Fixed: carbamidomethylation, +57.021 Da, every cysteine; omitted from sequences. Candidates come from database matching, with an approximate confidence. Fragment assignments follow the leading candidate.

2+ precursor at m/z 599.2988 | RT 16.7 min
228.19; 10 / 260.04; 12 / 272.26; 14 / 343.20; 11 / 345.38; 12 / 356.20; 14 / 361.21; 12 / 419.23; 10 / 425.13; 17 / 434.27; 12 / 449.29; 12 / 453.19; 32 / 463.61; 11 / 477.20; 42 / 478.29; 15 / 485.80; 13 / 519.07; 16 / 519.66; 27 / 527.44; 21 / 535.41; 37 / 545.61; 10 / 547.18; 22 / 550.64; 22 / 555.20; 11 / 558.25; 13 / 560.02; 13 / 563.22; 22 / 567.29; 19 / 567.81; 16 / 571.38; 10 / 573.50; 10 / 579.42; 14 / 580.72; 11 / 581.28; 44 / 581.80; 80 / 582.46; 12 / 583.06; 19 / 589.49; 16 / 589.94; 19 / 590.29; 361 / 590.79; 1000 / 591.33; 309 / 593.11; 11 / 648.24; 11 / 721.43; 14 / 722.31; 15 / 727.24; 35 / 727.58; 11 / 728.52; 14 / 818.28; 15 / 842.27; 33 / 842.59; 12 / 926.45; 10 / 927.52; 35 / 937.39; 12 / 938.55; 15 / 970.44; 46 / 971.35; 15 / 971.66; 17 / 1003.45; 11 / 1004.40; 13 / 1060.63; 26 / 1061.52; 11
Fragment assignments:
- 477.20: y(4)
- 727.24: y(6) +HI
- 842.27: y(7) +D
- 970.44: y(8) +Q
- 535.41: y(9)(2+) +V
- 453.19: b(4)-H2O
- 478.29: y(4) isotope
- 971.35: y(8) isotope
Rank 1: QVQDHINTSR
Certainty: near certain
Formula: C48H80N18O18
Calculated monoisotopic mass: 1196.5898 Da
Precursor mass error: -5.6 ppm
Source protein: Uncharacterized protein (AB1Y20_009519, A0AB34K4G8)
Organism: Prymnesium parvum
Precursor neutral mass: 1196.583 Da
Residues the ladder does not order: H5-I6, N7-R10

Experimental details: Sample organism: Prymnesium parvum. The protein sample was treated with trypsin for digestion. Spectra from Orbitrap Fusion, fragmentation method CID. Expect fragment mass errors of up to 0.5 m/z.